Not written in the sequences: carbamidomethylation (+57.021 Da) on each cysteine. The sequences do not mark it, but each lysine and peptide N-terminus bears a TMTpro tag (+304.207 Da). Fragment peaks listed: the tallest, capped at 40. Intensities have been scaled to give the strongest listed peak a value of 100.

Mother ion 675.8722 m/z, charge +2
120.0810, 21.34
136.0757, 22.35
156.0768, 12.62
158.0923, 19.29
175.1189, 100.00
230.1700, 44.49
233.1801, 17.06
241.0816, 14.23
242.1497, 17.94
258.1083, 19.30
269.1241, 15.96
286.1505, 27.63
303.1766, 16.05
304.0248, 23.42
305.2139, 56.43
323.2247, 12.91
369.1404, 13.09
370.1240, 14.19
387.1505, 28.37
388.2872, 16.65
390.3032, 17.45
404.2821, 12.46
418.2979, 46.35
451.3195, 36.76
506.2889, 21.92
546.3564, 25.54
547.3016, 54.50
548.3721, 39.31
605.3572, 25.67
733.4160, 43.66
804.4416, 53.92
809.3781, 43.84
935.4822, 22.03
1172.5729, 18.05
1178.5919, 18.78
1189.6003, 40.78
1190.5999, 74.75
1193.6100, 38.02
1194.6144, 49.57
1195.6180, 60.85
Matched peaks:
m/z 158.0923: y1-NH3
m/z 175.1189: y1
m/z 286.1505: y2-NH3
m/z 303.1766: y2
m/z 305.2139: tag ion
m/z 369.1404: int. QEE-H2O
m/z 387.1505: int. QEE
m/z 390.3032: a1
m/z 418.2979: b1
m/z 546.3564: b2
m/z 547.3016: y4
m/z 804.4416: b4
m/z 935.4822: b5
What it could be:
- LQEEMLQR | 0.99
Modifications: only the fixed ones
Molecular formula: C51[13C]7H100N14[15N]2O18S
Calculated monoisotopic mass: 1349.7298 Da
Error: +0.1 ppm
Intensity explained: 38%
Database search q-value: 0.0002
Source protein: Vimentin (Vim, P31000)
Protein positions: 189-196
Taxon: Rattus norvegicus
Neutral mass: 1349.730 Da
Residues the ladder does not order: none

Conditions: This one is from Rattus norvegicus. Recorded for this sample: strain: Wistar (RjHan:WI), male; material: liver; fraction: 2. Peptides were generated by digestion with trypsin. The peptide ions were fragmented by HCD; the mass spectrometer was Q Exactive HF.